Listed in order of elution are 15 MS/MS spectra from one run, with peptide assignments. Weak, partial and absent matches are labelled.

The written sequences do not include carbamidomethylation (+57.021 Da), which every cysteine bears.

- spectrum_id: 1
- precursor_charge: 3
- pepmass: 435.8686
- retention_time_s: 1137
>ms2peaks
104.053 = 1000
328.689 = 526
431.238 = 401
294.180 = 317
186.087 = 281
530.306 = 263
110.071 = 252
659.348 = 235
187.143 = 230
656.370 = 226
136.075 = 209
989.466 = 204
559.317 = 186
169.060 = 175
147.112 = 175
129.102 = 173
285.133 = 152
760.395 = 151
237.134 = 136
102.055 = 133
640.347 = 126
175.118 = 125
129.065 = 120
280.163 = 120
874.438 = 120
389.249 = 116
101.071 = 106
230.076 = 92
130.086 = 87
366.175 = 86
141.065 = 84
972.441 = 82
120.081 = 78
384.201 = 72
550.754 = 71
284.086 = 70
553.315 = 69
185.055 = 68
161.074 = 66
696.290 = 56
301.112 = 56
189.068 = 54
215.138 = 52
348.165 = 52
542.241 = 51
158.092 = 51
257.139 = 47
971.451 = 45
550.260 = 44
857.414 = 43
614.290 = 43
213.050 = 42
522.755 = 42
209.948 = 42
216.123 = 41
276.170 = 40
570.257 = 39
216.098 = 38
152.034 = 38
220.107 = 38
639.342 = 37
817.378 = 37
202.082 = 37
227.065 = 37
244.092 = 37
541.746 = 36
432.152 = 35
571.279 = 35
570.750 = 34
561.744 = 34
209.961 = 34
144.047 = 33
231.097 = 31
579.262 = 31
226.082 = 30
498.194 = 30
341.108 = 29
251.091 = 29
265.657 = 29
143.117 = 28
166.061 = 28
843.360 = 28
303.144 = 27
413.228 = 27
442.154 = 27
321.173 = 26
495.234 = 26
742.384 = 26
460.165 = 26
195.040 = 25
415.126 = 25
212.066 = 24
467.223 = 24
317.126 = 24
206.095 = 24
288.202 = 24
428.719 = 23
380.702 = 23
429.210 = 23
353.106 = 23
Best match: not identified

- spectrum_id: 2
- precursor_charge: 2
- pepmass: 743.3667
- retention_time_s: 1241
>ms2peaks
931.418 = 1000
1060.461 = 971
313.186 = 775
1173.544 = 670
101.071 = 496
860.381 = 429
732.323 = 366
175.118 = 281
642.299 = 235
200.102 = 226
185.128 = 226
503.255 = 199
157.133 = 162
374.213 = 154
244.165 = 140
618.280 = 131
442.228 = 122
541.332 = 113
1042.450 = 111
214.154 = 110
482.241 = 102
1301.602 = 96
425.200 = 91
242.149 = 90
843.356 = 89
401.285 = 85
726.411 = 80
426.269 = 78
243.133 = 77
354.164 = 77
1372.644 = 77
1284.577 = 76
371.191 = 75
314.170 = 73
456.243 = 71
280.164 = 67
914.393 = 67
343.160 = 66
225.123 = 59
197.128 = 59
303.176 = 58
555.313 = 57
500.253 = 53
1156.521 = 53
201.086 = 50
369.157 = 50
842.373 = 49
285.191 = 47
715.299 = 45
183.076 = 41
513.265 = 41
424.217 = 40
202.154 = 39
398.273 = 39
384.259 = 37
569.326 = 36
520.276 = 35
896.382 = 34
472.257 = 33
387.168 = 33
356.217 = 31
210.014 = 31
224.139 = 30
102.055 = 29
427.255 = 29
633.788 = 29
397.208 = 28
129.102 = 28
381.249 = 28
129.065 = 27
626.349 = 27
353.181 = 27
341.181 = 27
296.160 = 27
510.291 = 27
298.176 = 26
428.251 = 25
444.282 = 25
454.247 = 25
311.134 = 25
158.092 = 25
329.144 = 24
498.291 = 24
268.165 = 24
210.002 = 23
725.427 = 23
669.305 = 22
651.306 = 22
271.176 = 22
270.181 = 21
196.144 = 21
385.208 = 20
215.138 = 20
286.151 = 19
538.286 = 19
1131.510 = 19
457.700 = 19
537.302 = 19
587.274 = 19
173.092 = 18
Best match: unidentified

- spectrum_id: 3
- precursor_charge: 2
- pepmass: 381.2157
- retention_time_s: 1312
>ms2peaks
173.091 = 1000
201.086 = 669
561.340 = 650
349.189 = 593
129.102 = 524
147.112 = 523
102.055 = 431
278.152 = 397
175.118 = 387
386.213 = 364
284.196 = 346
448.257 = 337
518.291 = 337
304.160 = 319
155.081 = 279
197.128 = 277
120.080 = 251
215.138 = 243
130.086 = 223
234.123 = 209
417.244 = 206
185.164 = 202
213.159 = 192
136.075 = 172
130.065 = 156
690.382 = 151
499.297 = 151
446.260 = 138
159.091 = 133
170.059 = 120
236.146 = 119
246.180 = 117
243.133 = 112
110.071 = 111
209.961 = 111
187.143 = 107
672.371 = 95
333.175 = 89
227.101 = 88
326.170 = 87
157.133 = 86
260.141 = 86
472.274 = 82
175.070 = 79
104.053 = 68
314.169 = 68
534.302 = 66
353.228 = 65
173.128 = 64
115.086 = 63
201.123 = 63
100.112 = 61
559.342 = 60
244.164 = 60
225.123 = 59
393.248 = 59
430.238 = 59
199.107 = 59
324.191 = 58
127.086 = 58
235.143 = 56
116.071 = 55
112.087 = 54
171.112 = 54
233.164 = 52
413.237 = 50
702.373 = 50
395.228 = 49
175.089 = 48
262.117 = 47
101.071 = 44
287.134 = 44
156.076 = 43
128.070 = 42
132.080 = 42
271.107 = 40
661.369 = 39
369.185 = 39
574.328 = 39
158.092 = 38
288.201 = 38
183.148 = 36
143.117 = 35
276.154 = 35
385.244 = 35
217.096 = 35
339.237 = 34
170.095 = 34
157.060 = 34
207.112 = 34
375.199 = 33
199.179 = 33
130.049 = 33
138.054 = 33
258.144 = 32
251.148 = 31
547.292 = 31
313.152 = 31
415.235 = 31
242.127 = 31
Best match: AEVLAMK
How sure: very weak, 35%
Also possible: AEVIAMK (very weak, 35%); AELVAMK (very weak, 5%)
Peak labels (best match):
  102.055 Imm-E
  104.053 Imm-M
  129.102 y1-H2O
  130.086 y1-NH3
  147.112 y1
  173.091 a2
  201.086 b2
  260.141 y2-H2O
  278.152 y2
  284.196 internal-VLA
  349.189 y3
  385.244 a4
  395.228 b4-H2O
  413.237 b4
  415.235 internal-VLAM
  561.340 y5
  672.371 y6-H2O
  690.382 y6

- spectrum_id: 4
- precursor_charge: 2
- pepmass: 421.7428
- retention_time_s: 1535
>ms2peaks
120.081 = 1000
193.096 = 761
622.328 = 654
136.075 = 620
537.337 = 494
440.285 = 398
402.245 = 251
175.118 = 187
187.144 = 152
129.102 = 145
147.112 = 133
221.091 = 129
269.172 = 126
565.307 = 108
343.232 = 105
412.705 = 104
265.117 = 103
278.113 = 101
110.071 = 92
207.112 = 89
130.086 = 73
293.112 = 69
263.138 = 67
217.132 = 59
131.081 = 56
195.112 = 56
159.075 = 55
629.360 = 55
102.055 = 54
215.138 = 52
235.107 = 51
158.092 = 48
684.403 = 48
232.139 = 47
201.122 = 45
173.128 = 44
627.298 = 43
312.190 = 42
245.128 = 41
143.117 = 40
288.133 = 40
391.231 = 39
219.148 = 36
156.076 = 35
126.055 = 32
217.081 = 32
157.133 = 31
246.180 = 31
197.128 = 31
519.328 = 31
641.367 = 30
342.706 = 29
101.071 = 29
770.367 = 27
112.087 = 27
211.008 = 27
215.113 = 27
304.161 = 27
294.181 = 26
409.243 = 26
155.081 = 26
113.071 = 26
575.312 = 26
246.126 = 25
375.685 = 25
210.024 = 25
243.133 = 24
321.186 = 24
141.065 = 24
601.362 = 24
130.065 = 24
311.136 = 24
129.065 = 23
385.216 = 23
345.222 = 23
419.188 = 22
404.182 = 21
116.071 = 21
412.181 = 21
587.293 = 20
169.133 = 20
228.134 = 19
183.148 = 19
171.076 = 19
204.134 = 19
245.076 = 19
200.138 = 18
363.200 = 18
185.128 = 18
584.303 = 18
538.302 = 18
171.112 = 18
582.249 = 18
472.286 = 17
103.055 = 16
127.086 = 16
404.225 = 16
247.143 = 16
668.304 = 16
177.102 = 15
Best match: ASFPPPVK
How sure: strong, 95%
Also possible: nothing close
Peak labels:
  120.081 Imm-F
  129.102 y1-H2O
  130.086 y1-NH3
  131.081 a2
  141.065 b2-H2O
  147.112 y1
  159.075 b2
  246.180 y2
  269.172 y5^2
  288.133 b3-H2O
  294.181 internal-PPV
  342.706 y6^2
  343.232 y3
  391.231 internal-PPPV
  440.285 y4
  537.337 y5
  684.403 y6

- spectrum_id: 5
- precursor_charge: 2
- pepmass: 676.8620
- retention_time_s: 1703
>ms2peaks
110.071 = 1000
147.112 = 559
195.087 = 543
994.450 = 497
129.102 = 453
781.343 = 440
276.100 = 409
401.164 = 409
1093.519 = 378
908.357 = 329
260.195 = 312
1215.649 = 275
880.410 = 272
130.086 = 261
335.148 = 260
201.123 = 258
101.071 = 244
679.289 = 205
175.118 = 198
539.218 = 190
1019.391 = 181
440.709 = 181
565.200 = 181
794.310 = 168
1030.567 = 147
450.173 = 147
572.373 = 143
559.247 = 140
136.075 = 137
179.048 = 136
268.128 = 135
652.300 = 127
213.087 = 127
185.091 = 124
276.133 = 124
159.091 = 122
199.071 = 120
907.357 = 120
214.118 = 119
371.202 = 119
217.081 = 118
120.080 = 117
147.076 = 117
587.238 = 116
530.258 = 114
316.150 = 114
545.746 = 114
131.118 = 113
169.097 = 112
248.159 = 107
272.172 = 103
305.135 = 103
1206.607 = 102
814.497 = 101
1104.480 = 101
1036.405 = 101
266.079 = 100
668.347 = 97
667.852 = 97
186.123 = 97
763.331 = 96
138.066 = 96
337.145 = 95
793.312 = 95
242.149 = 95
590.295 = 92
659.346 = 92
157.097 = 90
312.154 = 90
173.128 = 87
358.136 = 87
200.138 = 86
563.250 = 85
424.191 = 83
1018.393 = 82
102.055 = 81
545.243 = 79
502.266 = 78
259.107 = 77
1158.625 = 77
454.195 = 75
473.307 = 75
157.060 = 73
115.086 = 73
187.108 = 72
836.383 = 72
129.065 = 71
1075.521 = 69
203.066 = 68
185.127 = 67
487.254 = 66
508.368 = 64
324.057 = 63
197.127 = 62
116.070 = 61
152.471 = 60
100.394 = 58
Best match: unknown

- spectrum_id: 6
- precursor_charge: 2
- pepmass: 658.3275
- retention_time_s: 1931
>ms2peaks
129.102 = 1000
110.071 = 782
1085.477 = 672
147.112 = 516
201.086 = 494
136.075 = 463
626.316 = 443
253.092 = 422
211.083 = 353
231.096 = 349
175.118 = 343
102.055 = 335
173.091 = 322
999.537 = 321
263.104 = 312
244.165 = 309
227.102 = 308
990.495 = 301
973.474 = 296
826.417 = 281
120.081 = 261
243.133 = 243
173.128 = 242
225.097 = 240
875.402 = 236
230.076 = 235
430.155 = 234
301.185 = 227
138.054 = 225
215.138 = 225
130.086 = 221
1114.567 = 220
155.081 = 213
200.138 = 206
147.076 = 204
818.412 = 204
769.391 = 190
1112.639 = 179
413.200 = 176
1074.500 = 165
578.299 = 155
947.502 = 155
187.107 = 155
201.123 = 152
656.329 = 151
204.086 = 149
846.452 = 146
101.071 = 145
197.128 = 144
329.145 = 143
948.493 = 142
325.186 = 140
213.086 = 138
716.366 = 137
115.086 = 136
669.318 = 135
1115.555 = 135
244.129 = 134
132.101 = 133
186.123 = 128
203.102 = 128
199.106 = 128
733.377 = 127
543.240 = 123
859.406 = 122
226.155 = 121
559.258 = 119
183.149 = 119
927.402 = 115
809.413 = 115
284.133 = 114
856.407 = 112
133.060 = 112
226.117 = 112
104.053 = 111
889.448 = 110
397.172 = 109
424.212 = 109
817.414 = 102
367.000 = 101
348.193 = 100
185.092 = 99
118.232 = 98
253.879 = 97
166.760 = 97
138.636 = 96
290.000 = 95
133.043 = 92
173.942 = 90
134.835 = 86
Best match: unassigned

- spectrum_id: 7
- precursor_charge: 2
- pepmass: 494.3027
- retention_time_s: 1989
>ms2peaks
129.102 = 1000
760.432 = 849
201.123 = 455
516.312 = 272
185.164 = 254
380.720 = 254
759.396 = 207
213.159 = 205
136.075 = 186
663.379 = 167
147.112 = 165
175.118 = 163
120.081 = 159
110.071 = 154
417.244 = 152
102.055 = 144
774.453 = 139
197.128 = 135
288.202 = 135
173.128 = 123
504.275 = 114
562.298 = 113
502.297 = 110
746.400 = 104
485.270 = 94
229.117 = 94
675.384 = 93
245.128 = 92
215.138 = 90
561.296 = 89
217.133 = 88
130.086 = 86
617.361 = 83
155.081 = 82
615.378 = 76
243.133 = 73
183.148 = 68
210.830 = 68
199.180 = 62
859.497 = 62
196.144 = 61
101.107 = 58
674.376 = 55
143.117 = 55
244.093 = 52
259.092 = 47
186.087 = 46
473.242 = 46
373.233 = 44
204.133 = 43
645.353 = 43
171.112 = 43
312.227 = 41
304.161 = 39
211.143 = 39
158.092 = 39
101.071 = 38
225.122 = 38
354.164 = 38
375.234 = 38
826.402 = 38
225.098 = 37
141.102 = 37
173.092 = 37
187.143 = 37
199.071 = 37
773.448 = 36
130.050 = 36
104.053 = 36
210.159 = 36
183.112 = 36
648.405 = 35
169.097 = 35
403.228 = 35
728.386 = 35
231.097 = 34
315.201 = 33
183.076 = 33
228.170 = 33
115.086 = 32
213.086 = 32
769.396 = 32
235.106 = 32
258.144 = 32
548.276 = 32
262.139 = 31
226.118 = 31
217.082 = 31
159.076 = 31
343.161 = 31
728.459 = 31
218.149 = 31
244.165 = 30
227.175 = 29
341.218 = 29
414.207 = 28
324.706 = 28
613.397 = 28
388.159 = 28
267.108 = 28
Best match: KVPFVELR
How sure: very strong, 99%
Also possible: nothing close
Peak labels:
  101.107 a1
  102.055 Imm-E
  120.081 Imm-F
  158.092 y1-NH3
  175.118 y1
  210.159 b2-H2O
  211.143 b2-NH3
  228.170 b2
  288.202 y2
  380.720 y6^2
  417.244 y3
  516.312 y4
  663.379 y5
  760.432 y6
  859.497 y7
Apparently also in the isolation window: LVVLGSGGVGK [z=2] - y1 147.112, y2 204.133, b2 213.159, b3 312.227, y6 504.275, y7 561.296, y8 674.376, y9 773.448

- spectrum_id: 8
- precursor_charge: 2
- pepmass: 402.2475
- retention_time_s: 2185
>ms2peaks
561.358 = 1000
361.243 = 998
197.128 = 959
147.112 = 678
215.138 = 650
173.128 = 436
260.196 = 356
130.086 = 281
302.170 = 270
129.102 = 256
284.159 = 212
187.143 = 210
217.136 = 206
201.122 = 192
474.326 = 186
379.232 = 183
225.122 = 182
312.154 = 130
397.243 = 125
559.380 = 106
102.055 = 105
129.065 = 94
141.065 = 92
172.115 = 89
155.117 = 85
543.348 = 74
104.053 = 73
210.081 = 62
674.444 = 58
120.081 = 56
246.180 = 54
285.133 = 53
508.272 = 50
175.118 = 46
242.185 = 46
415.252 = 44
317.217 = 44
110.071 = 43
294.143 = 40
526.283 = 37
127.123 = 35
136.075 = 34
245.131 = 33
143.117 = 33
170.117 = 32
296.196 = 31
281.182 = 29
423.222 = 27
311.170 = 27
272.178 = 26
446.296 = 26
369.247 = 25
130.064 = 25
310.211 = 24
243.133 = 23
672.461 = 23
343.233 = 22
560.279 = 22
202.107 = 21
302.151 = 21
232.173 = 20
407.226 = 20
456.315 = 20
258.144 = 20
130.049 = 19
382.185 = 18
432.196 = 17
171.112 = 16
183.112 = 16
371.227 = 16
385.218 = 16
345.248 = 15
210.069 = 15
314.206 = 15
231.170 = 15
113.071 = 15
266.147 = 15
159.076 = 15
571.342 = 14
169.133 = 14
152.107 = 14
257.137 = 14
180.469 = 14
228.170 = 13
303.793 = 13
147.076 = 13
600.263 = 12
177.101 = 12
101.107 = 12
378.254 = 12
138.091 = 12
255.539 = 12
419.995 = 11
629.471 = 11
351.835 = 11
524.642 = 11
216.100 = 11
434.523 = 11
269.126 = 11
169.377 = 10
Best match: ELSITLK
How sure: strong, 85%
Also possible: ELSLTLK (very weak, 10%)
Peak labels (best match):
  101.107 Imm-K
  102.055 a1
  129.102 y1-H2O
  130.086 y1-NH3
  147.112 y1
  173.128 internal-LS-CO
  183.112 internal-LS-H2O
  201.122 internal-LS
  215.138 a2
  225.122 b2-H2O
  242.185 y2-H2O
  243.133 b2
  260.196 y2
  272.178 y5-H2O^2
  281.182 y5^2
  296.196 internal-LSI-H2O
  302.170 a3
  312.154 b3-H2O
  314.206 internal-LSI
  343.233 y3-H2O
  361.243 y3
  415.252 internal-LSIT
  456.315 y4-H2O
  474.326 y4
  526.283 b5-H2O
  543.348 y5-H2O
  561.358 y5
  674.444 y6

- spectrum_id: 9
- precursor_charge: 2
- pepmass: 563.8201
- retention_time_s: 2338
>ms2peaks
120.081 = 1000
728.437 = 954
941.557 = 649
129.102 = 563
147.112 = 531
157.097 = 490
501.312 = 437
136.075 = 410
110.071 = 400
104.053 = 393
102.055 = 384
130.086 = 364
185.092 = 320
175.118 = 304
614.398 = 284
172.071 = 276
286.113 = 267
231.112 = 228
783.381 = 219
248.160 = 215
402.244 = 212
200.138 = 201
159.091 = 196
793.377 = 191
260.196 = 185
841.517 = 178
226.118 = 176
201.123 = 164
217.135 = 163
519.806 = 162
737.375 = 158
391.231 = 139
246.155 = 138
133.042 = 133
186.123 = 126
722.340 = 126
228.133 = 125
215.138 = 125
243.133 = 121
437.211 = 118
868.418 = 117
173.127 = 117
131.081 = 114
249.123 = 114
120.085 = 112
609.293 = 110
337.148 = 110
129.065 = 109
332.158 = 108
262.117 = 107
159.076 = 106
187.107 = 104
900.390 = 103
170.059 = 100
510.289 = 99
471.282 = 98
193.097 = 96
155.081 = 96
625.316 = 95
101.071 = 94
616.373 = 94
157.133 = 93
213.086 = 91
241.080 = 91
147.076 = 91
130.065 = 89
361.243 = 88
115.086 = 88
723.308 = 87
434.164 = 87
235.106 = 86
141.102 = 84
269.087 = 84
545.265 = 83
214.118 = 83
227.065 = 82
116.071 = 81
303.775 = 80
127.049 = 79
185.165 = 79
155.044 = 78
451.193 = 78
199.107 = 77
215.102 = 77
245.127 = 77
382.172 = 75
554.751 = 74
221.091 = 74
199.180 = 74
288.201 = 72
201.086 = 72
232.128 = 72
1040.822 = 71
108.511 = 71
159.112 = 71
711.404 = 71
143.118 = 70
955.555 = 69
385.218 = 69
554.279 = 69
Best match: unidentified

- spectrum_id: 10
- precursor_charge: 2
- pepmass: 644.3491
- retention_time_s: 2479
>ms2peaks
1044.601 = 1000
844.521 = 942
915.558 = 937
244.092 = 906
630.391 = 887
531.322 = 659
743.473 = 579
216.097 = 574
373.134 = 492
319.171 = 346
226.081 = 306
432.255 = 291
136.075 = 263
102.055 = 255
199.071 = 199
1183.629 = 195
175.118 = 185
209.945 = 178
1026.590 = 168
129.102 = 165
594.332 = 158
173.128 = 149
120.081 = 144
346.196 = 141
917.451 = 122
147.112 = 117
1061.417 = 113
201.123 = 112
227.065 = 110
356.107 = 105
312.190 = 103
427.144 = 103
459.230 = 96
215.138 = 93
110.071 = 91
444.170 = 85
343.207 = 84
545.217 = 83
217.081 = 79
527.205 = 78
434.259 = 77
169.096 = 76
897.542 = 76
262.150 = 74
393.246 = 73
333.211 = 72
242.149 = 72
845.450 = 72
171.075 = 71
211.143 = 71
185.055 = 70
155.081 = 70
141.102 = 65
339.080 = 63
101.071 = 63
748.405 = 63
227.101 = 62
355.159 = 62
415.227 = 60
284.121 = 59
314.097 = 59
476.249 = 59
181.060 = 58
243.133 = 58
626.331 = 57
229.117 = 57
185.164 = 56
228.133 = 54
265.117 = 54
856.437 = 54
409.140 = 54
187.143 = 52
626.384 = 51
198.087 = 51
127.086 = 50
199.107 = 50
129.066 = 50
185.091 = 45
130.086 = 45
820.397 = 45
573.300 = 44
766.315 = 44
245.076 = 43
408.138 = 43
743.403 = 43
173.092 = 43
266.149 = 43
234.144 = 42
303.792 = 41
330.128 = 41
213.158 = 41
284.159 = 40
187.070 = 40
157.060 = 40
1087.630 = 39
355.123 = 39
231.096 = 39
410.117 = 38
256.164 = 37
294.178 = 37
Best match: GGEETALVRLDK
How sure: moderate, 70%
Also possible: nothing close
Peak labels:
  102.055 Imm-E
  129.102 y1-H2O
  130.086 y1-NH3
  147.112 y1
  155.081 internal-TA-H2O
  173.092 internal-TA
  185.164 internal-LV-CO
  187.070 internal-GE
  201.123 internal-LD-CO
  213.158 internal-LV
  216.097 a3
  226.081 b3-H2O
  229.117 internal-LD
  231.096 internal-ET
  244.092 b3
  355.123 b4-H2O
  373.134 b4
  527.205 b6-H2O
  531.322 y4
  545.217 b6
  630.391 y5
  743.473 y6
  897.542 y8-H2O
  915.558 y8
  1026.590 y9-H2O
  1044.601 y9

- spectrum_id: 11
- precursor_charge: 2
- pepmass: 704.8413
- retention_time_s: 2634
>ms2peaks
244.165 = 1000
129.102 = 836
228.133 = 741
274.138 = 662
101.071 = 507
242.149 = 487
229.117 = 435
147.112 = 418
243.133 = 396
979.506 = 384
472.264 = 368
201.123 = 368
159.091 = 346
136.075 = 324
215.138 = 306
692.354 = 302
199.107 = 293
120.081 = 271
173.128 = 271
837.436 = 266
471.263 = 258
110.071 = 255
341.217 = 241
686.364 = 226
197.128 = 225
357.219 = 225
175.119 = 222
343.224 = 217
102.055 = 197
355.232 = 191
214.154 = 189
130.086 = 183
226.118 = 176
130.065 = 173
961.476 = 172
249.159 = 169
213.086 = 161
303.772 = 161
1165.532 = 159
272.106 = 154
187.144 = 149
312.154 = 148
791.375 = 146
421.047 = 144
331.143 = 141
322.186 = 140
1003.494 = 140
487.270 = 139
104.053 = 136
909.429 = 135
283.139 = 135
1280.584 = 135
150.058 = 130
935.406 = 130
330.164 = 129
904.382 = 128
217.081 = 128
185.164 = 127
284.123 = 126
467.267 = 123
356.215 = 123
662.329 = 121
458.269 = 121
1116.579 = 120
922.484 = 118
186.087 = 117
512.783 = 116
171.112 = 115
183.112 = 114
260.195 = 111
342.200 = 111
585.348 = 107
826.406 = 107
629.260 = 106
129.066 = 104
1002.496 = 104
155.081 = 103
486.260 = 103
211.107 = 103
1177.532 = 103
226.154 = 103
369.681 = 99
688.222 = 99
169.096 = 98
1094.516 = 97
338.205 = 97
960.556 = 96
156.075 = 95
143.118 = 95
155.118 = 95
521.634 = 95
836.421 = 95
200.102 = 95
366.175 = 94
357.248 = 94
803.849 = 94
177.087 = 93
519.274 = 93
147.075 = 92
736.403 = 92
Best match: no peptide assigned

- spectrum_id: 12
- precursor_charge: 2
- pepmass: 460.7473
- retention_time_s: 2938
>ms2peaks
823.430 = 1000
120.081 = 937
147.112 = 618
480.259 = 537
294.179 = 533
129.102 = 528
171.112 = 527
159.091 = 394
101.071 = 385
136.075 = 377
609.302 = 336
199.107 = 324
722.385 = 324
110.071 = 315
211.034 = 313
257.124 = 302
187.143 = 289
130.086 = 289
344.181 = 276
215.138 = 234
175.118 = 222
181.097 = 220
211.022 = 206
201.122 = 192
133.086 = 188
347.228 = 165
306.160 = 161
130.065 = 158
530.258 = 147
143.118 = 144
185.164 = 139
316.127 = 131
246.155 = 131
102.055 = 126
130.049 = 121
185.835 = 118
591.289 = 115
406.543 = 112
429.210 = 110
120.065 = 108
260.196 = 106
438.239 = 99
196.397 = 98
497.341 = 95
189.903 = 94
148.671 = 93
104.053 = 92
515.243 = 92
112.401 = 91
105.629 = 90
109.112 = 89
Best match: none found

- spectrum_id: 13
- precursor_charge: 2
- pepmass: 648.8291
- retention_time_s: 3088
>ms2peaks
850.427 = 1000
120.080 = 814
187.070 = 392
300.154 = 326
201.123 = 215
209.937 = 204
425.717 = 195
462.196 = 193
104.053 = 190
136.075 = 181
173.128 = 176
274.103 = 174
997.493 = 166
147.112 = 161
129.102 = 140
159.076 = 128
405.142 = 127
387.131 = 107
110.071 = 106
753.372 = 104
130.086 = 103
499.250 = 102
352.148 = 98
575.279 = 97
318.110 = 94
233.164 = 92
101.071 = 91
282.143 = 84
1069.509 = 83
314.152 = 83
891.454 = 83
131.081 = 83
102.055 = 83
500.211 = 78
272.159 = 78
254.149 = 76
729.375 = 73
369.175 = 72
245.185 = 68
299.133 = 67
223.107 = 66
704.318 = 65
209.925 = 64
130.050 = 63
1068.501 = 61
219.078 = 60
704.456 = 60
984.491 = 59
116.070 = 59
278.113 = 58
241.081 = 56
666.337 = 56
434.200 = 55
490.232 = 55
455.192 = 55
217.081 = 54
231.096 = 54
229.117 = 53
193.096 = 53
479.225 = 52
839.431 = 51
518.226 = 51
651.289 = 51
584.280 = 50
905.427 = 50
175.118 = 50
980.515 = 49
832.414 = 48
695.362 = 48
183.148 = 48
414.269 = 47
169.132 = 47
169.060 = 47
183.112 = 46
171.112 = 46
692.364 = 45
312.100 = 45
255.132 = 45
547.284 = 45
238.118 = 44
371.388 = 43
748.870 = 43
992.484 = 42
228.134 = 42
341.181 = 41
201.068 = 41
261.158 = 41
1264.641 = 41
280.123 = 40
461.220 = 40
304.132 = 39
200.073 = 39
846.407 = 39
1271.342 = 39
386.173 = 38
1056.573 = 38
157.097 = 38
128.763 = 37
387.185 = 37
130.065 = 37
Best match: EGLFPSNYIEK
How sure: strong, 90%
Also possible: nothing close
Peak labels:
  102.055 a1
  120.080 Imm-F
  129.102 y1-H2O
  130.086 y1-NH3
  136.075 Imm-Y
  147.112 y1
  159.076 a2
  169.060 b2-H2O
  171.112 internal-GL
  187.070 b2
  233.164 internal-LF-CO
  261.158 internal-LF
  272.159 a3
  278.113 internal-NY
  282.143 b3-H2O
  299.133 internal-PSN
  300.154 b3
  425.717 y7^2
  462.196 internal-PSNY
  499.250 y8^2
  547.284 y9-NH3^2
  575.279 internal-PSNYI
  666.337 y5
  704.318 internal-PSNYIE
  753.372 y6
  832.414 y7-H2O
  850.427 y7
  997.493 y8

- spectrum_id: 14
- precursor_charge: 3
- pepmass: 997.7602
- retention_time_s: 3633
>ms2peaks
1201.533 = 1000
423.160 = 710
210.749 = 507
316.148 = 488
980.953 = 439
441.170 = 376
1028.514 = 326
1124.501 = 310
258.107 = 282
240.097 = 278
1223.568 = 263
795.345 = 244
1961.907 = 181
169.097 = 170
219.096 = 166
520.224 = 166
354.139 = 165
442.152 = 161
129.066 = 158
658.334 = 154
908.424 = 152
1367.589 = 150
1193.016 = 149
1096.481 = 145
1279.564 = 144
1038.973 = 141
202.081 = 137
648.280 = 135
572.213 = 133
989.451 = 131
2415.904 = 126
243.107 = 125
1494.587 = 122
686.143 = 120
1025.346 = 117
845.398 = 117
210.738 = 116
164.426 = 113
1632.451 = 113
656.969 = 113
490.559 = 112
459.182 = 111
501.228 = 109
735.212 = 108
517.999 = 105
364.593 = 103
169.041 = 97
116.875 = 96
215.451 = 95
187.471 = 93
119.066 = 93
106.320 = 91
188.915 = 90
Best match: EQNSMPNDDP[Oxidation]ASHDTIVSEIFQEEDK
How sure: moderate, 70%
Also possible: EQNSMPNDDPASH[Oxidation]DTIVSEIFQEEDK (very weak, 20%)
Peak labels (best match):
  202.081 internal-NS
  240.097 b2-H2O
  243.107 internal-QN
  258.107 b2
  316.148 internal-VSE
  354.139 b3-H2O
  441.170 b4-H2O
  442.152 b4-NH3
  459.182 b4
  520.224 y4
  572.213 b5-H2O
  648.280 y5
  795.345 y6
  845.398 y14^2
  908.424 y7
  980.953 y17^2
  1124.501 y9
  1193.016 y21-NH3^2
  1201.533 y21^2
  1223.568 y10
  1367.589 y24^2

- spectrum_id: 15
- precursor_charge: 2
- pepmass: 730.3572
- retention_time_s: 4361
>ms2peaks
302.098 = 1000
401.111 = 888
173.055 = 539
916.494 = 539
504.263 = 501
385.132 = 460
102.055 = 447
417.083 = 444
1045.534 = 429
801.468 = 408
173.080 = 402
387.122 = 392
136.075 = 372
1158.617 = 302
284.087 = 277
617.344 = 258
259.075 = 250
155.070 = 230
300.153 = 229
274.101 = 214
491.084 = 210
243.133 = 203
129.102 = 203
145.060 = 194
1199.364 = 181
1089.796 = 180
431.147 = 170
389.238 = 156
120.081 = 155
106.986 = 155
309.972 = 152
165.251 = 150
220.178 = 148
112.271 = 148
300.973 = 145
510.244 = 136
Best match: not identified

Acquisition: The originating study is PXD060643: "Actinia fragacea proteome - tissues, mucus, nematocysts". The sample originates from Actinia fragacea. Sample details: extract: SDT buffer protein extract, trypsin digest. Proteins were subjected to digestion with trypsin. Spectra were acquired on Q Exactive HF.